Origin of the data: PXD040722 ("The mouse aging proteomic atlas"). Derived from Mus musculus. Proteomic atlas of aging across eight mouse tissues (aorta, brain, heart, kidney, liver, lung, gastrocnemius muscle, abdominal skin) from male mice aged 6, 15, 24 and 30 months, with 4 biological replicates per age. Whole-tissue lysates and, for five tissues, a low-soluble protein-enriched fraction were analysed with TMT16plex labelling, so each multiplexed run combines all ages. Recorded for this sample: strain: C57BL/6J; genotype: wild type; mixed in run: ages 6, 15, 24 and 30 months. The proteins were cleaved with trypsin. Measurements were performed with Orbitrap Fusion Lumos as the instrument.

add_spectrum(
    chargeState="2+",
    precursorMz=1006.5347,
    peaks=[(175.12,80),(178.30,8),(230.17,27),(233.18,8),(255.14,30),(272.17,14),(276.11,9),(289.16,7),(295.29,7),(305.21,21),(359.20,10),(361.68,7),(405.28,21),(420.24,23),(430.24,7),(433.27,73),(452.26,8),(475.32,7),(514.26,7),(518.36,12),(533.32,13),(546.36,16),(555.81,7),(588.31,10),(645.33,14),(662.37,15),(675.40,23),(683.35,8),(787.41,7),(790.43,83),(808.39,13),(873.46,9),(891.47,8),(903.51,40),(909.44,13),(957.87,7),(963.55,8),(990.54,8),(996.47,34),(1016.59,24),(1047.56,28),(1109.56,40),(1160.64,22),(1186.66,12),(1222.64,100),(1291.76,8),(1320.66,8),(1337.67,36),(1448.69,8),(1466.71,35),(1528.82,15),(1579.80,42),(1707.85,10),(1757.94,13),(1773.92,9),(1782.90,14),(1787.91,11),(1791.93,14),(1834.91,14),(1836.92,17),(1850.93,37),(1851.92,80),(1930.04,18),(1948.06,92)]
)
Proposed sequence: [TMTpro]-QLEDIISTYGSAASPR
Confidence: 0.99
Not ruled out: none close
Modifications: a TMTpro tag on the N-terminus; Molecular formula: C81[13C]7H143N21[15N]2O30; Monoisotopic mass: 2011.0547 Da; Share of listed intensity explained: 56%; Bond coverage: 14 of 15; Precursor neutral mass: 2011.055 Da
What each peak is:
175.12 y1
255.14 y2-NH3
272.17 y2
305.21 whole tag
359.20 y3
405.28 a1
430.24 y4
433.27 b1
518.36 a2
546.36 b2
588.31 y6
645.33 y7
675.40 b3
790.43 b4
808.39 y8
903.51 b5
909.44 y9
996.47 y10
1016.59 b6
1109.56 y11
1186.66 b8-H2O
1222.64 y12
1337.67 y13
1466.71 y14
1579.80 y15